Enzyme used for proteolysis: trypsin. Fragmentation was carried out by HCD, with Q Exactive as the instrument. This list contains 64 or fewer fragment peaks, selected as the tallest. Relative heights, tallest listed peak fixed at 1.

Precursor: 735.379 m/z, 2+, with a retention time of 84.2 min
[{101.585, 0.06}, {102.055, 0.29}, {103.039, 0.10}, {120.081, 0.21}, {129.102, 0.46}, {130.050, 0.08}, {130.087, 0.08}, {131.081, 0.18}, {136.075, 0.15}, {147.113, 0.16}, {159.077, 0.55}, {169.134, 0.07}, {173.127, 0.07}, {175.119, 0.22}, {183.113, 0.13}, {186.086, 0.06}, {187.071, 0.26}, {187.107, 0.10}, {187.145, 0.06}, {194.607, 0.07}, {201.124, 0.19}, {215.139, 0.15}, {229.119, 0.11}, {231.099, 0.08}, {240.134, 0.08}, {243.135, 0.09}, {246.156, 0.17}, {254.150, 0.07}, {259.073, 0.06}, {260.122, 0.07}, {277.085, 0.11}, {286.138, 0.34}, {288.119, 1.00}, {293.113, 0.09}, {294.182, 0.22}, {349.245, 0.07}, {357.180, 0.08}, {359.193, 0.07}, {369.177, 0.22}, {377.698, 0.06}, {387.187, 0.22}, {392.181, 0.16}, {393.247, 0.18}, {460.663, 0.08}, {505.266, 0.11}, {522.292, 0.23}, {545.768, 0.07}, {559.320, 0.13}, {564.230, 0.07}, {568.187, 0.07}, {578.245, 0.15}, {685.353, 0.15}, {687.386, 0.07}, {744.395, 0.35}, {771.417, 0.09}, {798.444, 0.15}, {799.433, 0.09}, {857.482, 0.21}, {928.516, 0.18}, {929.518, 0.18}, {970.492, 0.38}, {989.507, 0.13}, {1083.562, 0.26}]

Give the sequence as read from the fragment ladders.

In neutral form, the 2+ precursor at m/z 735.379 has a mass of 1468.743 Da.

Series: y; read from: C-terminus; start: water plus a proton (19.018):
y1 147.113: +128.095 = K
y2 294.182: +147.069 = F
y3 393.247: +99.065 = V
y4 522.292: +129.045 = E
y5 685.353: +163.061 = Y
y6 798.444: +113.091 = L/I
y8 970.492: +172.048 = a gap that fits D + G (order open)
y9 1083.562: +113.070 = L/I
Last y ion to MH+: 386.19 = a gap of unknown composition

Here is the b series, read from the N-terminus and starting from a proton (1.007):
b2 159.077: +158.070 = a gap that fits A + S, or G + T (order open)
b3 288.119: +129.042 = E
b4 387.187: +99.068 = V

What the steps support is [158.070]EVL[172.048]LYEVFK; they leave the rest open. Read L as L or I.

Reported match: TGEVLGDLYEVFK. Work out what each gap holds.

158.070 Da is TG, whose residues add up to 158.069.
172.048 Da is GD, whose residues add up to 172.048.
The peptide's calculated mass is 1468.745 Da.

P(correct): 0.99
Peak annotations: 147.113: y1; 294.182: y2; 393.247: y3; 522.292: y4; 685.353: y5; 798.444: y6; 970.492: y8; 1083.562: y9; 159.077: b2; 288.119: b3; 387.187: b4; 129.102: y1-H2O; 130.087: y1-NH3; 505.266: y4-NH3; 369.177: b4-H2O; 131.081: a2; 260.122: a3; 359.193: a4; 187.071: GE internal; 201.124: EV-CO internal; 229.119: EV internal; 286.138: GEV internal; 293.113: YE internal; 392.181: DLY internal; 102.055: immonium E; 120.081: immonium F; 136.075: immonium Y